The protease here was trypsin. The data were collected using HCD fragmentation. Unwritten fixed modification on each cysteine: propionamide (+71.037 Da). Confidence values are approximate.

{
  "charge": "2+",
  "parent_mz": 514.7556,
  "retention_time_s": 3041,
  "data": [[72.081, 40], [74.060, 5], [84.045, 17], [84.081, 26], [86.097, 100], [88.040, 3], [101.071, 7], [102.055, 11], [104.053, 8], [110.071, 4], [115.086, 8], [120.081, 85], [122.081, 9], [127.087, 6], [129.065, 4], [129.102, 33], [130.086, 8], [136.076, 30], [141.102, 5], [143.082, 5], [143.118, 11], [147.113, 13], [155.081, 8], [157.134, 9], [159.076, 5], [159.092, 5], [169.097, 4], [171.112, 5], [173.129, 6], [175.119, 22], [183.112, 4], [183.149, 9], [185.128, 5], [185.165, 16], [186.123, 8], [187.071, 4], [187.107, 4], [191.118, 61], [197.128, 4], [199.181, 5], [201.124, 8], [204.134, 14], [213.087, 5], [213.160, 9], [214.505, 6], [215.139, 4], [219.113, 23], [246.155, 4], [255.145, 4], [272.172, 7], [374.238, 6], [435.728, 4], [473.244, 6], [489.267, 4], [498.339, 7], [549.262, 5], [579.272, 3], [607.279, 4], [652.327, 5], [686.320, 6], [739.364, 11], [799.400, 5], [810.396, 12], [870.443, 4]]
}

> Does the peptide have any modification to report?
None.

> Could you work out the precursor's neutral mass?
The value is 1027.497 Da, the product of (m/z − 1.00728) and 2.

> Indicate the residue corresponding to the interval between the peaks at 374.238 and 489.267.
Between the peaks lies a gap of 115.029, matching aspartate (D), for which the residue mass is 115.027.

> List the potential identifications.
AFASYDGIGK
Conf.: 99%

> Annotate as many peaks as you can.
ion	m/z
immonium L/I	86.097
immonium F	120.081
a2	191.118
y1-H2O	129.102
immonium Y	136.076
immonium K-NH3	84.081
b2	219.113
y2	204.134
y1	147.113
y8	810.396
internal-GI-CO	143.118
y7	739.364
y1-NH3	130.086
y2-H2O	186.123
y4	374.238
internal-GI	171.112
y6	652.327
internal-AS	159.076
y5	489.267
y2-NH3	187.107
immonium D	88.040

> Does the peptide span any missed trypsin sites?
The peptide contains none.

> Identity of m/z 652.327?
m/z 652.327 is identified as y6, representing the last 6 residues (YDGIGK), charge 1+.

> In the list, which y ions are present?
y1, y2, y4, y5, y6, y7 and y8.